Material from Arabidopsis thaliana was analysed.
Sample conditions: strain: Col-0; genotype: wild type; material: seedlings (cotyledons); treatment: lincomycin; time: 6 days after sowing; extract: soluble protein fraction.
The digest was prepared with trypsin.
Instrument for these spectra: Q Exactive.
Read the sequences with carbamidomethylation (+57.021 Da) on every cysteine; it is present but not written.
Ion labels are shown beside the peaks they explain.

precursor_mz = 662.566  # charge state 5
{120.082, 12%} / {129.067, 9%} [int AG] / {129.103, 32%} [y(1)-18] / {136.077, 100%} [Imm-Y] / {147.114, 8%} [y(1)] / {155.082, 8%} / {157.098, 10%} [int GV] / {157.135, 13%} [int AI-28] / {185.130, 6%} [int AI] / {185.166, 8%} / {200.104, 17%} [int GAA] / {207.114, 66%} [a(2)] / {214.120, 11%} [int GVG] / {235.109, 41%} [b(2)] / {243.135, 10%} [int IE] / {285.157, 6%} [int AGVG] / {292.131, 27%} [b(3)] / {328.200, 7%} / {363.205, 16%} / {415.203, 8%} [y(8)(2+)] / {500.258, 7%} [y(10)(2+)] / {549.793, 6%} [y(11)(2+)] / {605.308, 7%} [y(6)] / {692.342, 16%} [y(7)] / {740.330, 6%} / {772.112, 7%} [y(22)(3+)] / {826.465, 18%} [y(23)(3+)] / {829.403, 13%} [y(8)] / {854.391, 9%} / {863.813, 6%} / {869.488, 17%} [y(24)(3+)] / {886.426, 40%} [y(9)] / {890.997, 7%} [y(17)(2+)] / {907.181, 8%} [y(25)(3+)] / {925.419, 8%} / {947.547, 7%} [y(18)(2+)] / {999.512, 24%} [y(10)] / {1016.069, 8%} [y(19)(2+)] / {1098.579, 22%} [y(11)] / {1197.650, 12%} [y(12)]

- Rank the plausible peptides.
  YAGVGAAIEYAVLHLKVENIVVIGHSACGGIK, 0.99

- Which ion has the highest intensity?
  The peak at m/z 136.077 is assigned to Imm-Y, which represents the immonium ion of tyrosine.

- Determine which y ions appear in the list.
  y1, y6, y7, y8, y9, y10, y11, y12, y17, y18, y19, y22, y23, y24 and y25.